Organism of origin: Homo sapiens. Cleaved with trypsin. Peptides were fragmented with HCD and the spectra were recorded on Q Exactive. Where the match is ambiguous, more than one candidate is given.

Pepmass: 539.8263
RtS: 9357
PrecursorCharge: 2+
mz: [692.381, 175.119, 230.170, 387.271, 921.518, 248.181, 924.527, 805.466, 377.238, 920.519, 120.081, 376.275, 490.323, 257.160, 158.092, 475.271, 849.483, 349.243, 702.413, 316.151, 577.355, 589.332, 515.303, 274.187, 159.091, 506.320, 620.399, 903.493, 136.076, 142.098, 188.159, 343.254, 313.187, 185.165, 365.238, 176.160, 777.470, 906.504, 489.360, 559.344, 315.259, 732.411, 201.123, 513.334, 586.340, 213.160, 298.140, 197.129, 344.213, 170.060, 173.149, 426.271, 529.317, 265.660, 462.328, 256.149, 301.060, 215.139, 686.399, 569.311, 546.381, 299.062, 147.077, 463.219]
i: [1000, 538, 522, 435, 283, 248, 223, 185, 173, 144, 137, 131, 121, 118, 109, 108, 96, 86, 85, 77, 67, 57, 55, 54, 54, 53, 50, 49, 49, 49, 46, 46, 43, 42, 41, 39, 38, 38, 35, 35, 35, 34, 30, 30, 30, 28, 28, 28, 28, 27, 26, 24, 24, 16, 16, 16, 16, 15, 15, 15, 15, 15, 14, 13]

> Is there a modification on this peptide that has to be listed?
Yes, specifically a TMT 6/10/11-plex tag on the N-terminus.

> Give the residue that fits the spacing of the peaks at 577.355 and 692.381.
Peak-to-peak difference 115.026; matches aspartate (D), residue mass 115.027.

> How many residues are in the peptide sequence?
Residue count: 7.

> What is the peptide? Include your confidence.
- (tmt)-FLSDIVR (confident)

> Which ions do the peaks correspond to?
120.081	immonium F
158.092	y1-NH3
175.119	y1
185.165	int. IV-CO
201.123	int. LS
213.160	int. IV
230.170	whole tag
257.160	y2-NH3
274.187	y2
298.140	int. LSD-H2O
316.151	int. LSD
349.243	a1
377.238	b1
387.271	y3
462.328	a2
490.323	b2
559.344	b3-H2O
577.355	b3
589.332	y5
692.381	b4
702.413	y6
777.470	a5
805.466	b5